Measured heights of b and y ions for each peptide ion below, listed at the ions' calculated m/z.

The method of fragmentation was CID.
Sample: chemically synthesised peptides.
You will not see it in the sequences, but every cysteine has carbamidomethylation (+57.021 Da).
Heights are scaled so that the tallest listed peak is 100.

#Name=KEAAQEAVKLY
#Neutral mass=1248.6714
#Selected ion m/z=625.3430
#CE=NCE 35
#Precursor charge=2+
mass	Height	assignment
182.081	1	y1
258.145	2	b2
295.165	12	y2
297.186	1	y5²⁺
329.164	2	b6²⁺
329.182	2	b3
364.682	1	b7²⁺
400.219	2	b4
414.217	1	b8²⁺
423.260	16	y3
461.256	1	y8²⁺
478.264	5	b9²⁺
496.774	1	y9²⁺
522.329	5	y4
528.278	2	b5
534.806	100	b10²⁺
561.295	1	y10²⁺
593.366	7	y5
657.320	5	b6
722.408	4	y6
728.357	8	b7
827.426	48	b8
850.467	2	y7
921.504	2	y8
955.521	33	b9
992.541	7	y9
1068.605	1	b10
1121.584	8	y10

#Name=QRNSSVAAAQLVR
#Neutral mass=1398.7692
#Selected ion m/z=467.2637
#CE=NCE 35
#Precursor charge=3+
mass	Height	assignment
143.087	2	b2²⁺
175.119	14	y1
194.139	1	y3²⁺
200.109	2	b3²⁺
258.169	5	y4²⁺
274.187	51	y2
285.167	1	b2
287.141	3	b5²⁺
293.687	7	y5²⁺
329.206	14	y6²⁺
336.675	16	b6²⁺
364.724	40	y7²⁺
372.193	31	b7²⁺
387.271	26	y3
399.210	35	b3
407.712	52	b8²⁺
414.259	6	y8²⁺
443.230	58	b9²⁺
457.775	15	y9²⁺
486.242	2	b4
501.291	2	y10²⁺
507.260	28	b10²⁺
515.330	46	y4
558.312	1	y11²⁺
563.802	100	b11²⁺
573.274	7	b5
586.367	49	y5
613.336	42	b12²⁺
657.404	33	y6
672.342	26	b6
728.441	24	y7
743.379	8	b7
814.417	5	b8
827.510	1	y8
885.454	2	b9
1013.512	1	b10

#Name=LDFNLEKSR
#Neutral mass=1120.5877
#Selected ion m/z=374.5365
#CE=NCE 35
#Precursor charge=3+
mass	Height	assignment
131.579	1	y2²⁺
175.119	1	y1
195.627	1	y3²⁺
229.118	11	b2
260.148	1	y4²⁺
262.151	1	y2
316.690	1	y5²⁺
390.246	1	y3
430.729	1	b7²⁺
447.246	96	y7²⁺
474.245	1	b8²⁺
490.230	1	b4
504.759	100	y8²⁺
519.289	1	y4
603.314	1	b5
632.373	1	y5
732.356	1	b6
746.416	1	y6
860.451	1	b7
947.483	1	b8

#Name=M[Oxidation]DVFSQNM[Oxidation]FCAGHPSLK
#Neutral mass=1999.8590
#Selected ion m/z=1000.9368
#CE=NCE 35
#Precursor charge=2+
mass	Height	assignment
347.229	4	y3
362.138	28	b3
435.219	1	y8²⁺
444.282	100	y4
509.206	9	b4
581.341	13	y5
582.270	6	y10²⁺
596.238	14	b5
638.362	29	y6
639.292	6	y11²⁺
703.321	1	y12²⁺
709.399	23	y7
724.297	7	b6
746.837	40	y13²⁺
779.300	9	b13²⁺
820.371	38	y14²⁺
838.340	38	b7
869.430	94	y8
869.906	94	y15²⁺
871.342	6	b15²⁺
927.884	36	b16²⁺
985.375	8	b8
1016.498	31	y9
1132.444	6	b9
1163.534	18	y10
1277.577	45	y11
1292.474	10	b10
1363.512	9	b11
1405.635	17	y12
1420.533	8	b12
1492.667	46	y13
1557.592	88	b13
1639.736	23	y14
1654.645	3	b14
1738.804	1	y15
1741.677	2	b15
1854.761	1	b16

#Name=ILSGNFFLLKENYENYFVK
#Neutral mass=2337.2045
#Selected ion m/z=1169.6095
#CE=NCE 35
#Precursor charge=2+
mass	Height	assignment
371.229	2	b4
393.250	11	y3
485.272	4	b5
556.313	13	y4
567.340	2	b10²⁺
603.277	3	y9²⁺
632.340	8	b6
667.325	7	y10²⁺
670.356	31	y5
723.867	3	y11²⁺
770.414	5	b13²⁺
779.409	19	b7
780.409	10	y12²⁺
799.398	17	y6
834.935	1	b14²⁺
853.943	17	y13²⁺
892.493	26	b8
927.477	13	y14²⁺
962.462	15	y7
973.488	13	b16²⁺
984.499	13	y15²⁺
1005.577	22	b9
1013.009	13	y16²⁺
1076.505	46	y8
1096.557	13	b18²⁺
1133.672	22	b10
1205.547	84	y9
1262.714	19	b11
1333.642	100	y10
1376.757	14	b12
1446.726	69	y11
1539.821	12	b13
1559.810	48	y12
1668.863	14	b14
1706.879	42	y13
1782.906	10	b15
1853.947	10	y14
1945.969	8	b16
1967.990	1	y15

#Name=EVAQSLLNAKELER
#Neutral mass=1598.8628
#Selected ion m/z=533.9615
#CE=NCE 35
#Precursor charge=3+
mass	Height	assignment
175.119	1	y1
209.126	1	y3²⁺
229.118	1	b2
273.648	1	y4²⁺
300.155	1	b3
304.162	1	y2
337.695	2	y5²⁺
373.214	5	y6²⁺
417.246	1	y3
428.214	3	b4
430.235	15	y7²⁺
486.777	24	y8²⁺
515.246	2	b5
527.798	2	b10²⁺
543.319	19	y9²⁺
546.288	2	y4
586.835	100	y10²⁺
592.320	6	b11²⁺
628.330	1	b6
650.865	12	y11²⁺
674.383	1	y5
686.383	28	y12²⁺
713.383	1	b13²⁺
735.917	1	y13²⁺
741.414	1	b7
745.420	1	y6
855.457	1	b8
926.494	1	b9

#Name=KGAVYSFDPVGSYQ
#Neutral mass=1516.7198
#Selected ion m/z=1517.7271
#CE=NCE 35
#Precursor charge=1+
mass	Height	assignment
454.193	1	y4
519.293	3	b5
553.262	1	y5
606.325	3	b6
650.314	19	y6
753.393	10	b7
765.341	4	y7
868.420	100	b8
912.410	1	y8
965.473	1	b9
999.442	4	y9
1064.541	14	b10
1121.563	5	b11
1162.505	2	y10
1208.595	6	b12
1261.573	1	y11
1332.611	1	y12
1371.658	9	b13
1389.632	3	y13

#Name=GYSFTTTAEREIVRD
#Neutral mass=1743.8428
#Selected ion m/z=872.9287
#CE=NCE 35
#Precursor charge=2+
mass	Height	assignment
290.146	4	y2
308.124	2	b3
389.214	4	y3
455.193	2	b4
494.265	3	y8²⁺
502.298	14	y4
544.788	2	y9²⁺
556.240	4	b5
595.312	3	y10²⁺
622.283	2	b11²⁺
631.341	10	y5
645.836	4	y11²⁺
657.288	3	b6
719.370	5	y12²⁺
728.359	4	b13²⁺
758.336	5	b7
762.886	9	y13²⁺
787.442	13	y6
806.410	100	b14²⁺
829.373	11	b8
844.418	14	y14²⁺
916.485	1	y7
958.415	2	b9
987.522	2	y8
1088.569	1	y9
1114.516	7	b10
1189.617	1	y10
1243.559	14	b11
1290.665	1	y11
1356.643	10	b12
1437.733	1	y12
1455.711	8	b13
1524.765	1	y13